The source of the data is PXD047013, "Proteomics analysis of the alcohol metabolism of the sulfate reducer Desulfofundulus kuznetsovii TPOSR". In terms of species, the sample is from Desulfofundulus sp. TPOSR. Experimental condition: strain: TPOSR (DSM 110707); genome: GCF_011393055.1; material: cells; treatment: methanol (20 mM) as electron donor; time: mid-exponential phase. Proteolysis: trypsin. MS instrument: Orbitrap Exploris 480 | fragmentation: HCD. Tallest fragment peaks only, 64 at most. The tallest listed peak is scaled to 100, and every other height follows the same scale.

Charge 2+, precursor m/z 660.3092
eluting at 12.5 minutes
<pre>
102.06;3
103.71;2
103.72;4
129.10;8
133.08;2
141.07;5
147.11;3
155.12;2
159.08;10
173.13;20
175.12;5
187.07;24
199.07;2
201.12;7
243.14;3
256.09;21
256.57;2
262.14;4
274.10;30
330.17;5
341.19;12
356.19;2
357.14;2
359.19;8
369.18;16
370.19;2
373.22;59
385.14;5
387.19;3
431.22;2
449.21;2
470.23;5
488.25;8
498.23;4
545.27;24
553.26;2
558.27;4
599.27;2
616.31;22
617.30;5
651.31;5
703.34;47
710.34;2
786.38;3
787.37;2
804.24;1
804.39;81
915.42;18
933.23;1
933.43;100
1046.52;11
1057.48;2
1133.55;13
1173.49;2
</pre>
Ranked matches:
1. GESIETSAGDPTR (0.99)
Modified residues: none
Formula: C52H86N16O24
Precursor mass error: +2.8 ppm
Bonds covered: 10 of 12
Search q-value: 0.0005
Protein match: phosphoenolpyruvate carboxykinase (ATP) (SAMN02745219_01648, A0A1M6G6F9)
Position in protein: 359-371
Measured neutral mass: 1318.604 Da
Specificity: one end was not made by the enzyme
Order not fixed by the main ion series: G1-E2, P11-T12
Annotated peaks:
y1 175.12
y3 373.22
y4 488.25
y5 545.27
y6 616.31
y7 703.34
y8 804.39
y9 933.43
y10 1046.52
y11 1133.55
b2 187.07
b3 274.10
b4 387.19
y3-NH3 356.19
y8-H2O 786.38
y8-NH3 787.37
y9-H2O 915.42
y11-H2O^2 558.27
b3-H2O 256.09
b4-H2O 369.18
b5-H2O 498.23
b6-H2O 599.27
a2 159.08
a4 359.19
p-H2O^2 651.31
internal-SI-CO 173.13
internal-SI 201.12
internal-IE 243.14
internal-SIET 431.22
imm. E 102.06